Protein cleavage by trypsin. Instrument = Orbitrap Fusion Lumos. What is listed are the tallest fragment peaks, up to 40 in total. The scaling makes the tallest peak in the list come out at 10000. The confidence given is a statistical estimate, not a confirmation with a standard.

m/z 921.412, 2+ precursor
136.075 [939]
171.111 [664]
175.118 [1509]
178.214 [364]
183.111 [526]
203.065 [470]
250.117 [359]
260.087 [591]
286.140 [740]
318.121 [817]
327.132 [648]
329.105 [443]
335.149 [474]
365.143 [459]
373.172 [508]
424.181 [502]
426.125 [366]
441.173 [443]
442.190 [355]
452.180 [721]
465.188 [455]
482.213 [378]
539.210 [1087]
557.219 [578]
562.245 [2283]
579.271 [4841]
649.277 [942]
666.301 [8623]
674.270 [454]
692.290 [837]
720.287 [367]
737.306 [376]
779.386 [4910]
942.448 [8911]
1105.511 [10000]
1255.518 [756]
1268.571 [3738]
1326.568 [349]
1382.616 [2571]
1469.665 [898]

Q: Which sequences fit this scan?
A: LGDSSNYYYISPFC(cam)R, probability 99%

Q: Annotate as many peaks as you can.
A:
m/z 136.075: imm. Y
m/z 171.111: b2
m/z 175.118: y1
m/z 203.065: int. DS
m/z 260.087: int. GDS
m/z 286.140: b3
m/z 318.121: y2-NH3
m/z 327.132: int. YY
m/z 335.149: y2
m/z 365.143: int. SNY
m/z 373.172: b4
m/z 441.173: int. NYY
m/z 442.190: b5-H2O
m/z 465.188: y3-NH3
m/z 482.213: y3
m/z 557.219: b6-NH3
m/z 562.245: y4-NH3
m/z 579.271: y4
m/z 649.277: y5-NH3
m/z 666.301: y5
m/z 720.287: b7-NH3
m/z 737.306: b7
m/z 779.386: y6
m/z 942.448: y7
m/z 1105.511: y8
m/z 1268.571: y9
m/z 1382.616: y10
m/z 1469.665: y11

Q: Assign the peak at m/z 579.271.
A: m/z: 579.271 | Ion: y4 | Description: the last 4 residues (PFCR), charge 1+